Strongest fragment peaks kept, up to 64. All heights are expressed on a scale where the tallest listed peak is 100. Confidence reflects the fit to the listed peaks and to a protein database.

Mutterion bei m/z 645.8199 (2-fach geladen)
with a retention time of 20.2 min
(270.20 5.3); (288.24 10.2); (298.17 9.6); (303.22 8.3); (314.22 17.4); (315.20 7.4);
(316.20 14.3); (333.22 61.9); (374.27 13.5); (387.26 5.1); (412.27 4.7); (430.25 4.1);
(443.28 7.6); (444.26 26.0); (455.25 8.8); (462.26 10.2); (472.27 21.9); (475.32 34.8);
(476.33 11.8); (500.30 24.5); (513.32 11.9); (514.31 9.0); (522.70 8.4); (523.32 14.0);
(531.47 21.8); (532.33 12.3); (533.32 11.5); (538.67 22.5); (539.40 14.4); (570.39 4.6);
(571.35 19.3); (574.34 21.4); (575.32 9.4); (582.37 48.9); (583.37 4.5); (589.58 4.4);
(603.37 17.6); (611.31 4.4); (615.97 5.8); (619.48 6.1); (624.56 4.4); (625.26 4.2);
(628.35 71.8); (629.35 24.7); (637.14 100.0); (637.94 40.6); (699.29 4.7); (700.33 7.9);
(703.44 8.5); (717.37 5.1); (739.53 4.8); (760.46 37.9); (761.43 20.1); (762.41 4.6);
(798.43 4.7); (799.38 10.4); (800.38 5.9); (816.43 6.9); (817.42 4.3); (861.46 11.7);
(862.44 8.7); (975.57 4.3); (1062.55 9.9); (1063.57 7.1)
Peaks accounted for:
y2	303.22
y3	374.27
y4	475.32
y5	574.34
y6	703.44
y7	760.46
y8	861.46
y9	975.57
y10	1062.55
b3	316.20
b4	430.25
b7	717.37
b8	816.43
b3-H2O	298.17
b4-H2O	412.27
b5-H2O	513.32
b6-H2O	570.39
b6-NH3	571.35
b7-H2O	699.29
b7-NH3	700.33
b8-H2O	798.43
b8-NH3	799.38
a3	288.24
prec-H2O++	637.14
y4 13C	476.33
y5 13C	575.32
y7 13C	761.43
b8-NH3 13C	800.38
b8 13C	817.42
y10 13C	1063.57
Matches:
1) IDSNTGEVTAQR (99%)
Chemical formula: C51H87N17O22; Bonds covered: 9 of 11; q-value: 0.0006; Species: Homo sapiens; Measured neutral mass: 1289.625 Da; Peptide ends: one end was not made by the enzyme

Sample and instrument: Sample source (organism): Homo sapiens. Sample conditions: method: Orbitrap Fusion Lumos, trypsin digest, CID. Enzymatic digestion was performed using trypsin. Fragmentation technique: CID. MS2 resolution: low (0.5 m/z tolerance).